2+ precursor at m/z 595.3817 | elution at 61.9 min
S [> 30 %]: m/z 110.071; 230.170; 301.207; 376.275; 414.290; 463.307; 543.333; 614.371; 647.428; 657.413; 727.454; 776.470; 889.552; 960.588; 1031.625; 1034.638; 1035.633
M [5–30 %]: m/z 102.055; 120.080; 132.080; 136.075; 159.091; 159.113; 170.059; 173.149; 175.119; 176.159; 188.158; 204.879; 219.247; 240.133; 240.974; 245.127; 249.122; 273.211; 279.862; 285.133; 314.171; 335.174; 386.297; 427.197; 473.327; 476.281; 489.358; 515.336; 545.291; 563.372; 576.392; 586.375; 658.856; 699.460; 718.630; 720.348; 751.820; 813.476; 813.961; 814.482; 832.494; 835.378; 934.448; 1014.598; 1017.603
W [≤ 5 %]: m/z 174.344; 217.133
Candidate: (tmt)-ALEAISK(tmt) (confidence 85%); alternatively (tmt)-ALEALSK(tmt) (confidence 15%)
Elemental formula: C48[13C]8H98N10[15N]2O15; Precursor error: +0.4 ppm; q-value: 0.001; Order taken from the database: none
Peak labels (top candidate): 102.055 [imm. E] | 230.170 [intact tag] | 273.211 [a1] | 301.207 [b1] | 314.171 [int LEA] | 376.275 [y1] | 386.297 [a2] | 414.290 [b2] | 463.307 [y2] | 515.336 [a3] | 543.333 [b3] | 576.392 [y3] | 586.375 [parent-H2O²⁺] | 614.371 [b4] | 647.428 [y4] | 699.460 [a5] | 727.454 [b5] | 776.470 [y5] | 814.482 [b6] | 889.552 [y6]

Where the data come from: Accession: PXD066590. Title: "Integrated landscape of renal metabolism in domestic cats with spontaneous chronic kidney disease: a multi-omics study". Sample origin: Felis catus. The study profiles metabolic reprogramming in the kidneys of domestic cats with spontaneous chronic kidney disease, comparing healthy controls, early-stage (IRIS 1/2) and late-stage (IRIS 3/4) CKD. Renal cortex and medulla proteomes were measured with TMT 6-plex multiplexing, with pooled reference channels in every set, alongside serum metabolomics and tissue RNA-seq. Experimental condition: material: kidney cortex. Proteolysis was carried out with trypsin. These spectra were measured on Orbitrap Fusion Lumos.